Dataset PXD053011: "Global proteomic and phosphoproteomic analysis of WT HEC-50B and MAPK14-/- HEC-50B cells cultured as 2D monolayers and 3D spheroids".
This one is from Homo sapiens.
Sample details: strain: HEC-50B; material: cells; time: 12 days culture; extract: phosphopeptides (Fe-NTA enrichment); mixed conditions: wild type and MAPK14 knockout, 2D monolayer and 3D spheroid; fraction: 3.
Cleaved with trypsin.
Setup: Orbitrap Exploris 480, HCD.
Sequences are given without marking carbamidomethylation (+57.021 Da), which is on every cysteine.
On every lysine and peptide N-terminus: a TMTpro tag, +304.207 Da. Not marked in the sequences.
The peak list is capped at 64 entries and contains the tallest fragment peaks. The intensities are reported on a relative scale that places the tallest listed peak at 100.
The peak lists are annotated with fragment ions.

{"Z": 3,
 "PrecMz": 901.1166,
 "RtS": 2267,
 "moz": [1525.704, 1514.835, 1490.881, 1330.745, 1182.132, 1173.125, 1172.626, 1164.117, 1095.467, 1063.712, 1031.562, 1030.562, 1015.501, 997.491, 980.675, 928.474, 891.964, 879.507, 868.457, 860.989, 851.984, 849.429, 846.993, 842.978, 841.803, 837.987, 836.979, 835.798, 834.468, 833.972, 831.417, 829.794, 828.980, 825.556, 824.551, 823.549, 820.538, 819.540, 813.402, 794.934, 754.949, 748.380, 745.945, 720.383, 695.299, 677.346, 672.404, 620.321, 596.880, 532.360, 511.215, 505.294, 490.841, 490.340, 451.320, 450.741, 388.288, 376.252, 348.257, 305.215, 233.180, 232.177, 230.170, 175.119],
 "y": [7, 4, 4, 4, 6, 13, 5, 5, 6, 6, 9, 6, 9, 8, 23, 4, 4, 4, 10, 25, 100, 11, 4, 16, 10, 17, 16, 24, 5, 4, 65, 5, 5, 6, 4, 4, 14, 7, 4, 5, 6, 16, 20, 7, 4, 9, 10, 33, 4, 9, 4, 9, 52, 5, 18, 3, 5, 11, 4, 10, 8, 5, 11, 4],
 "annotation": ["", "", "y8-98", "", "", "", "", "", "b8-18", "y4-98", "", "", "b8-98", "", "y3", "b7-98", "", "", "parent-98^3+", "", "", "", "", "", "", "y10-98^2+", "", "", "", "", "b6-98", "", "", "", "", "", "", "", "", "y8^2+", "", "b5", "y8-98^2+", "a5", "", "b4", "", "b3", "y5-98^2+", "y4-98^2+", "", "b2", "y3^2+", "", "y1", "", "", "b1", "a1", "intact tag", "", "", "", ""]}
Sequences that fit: {"AEDGAT(ph)PSPSNET(ph)PKK": "moderate, 75%", "AEDGATPS(ph)PSNET(ph)PKK": "very weak, 20%"}
Protein: Myristoylated alanine-rich C-kinase substrate (MARCKS, P29966)
Species: Homo sapiens
Precursor neutral mass: 2700.328 Da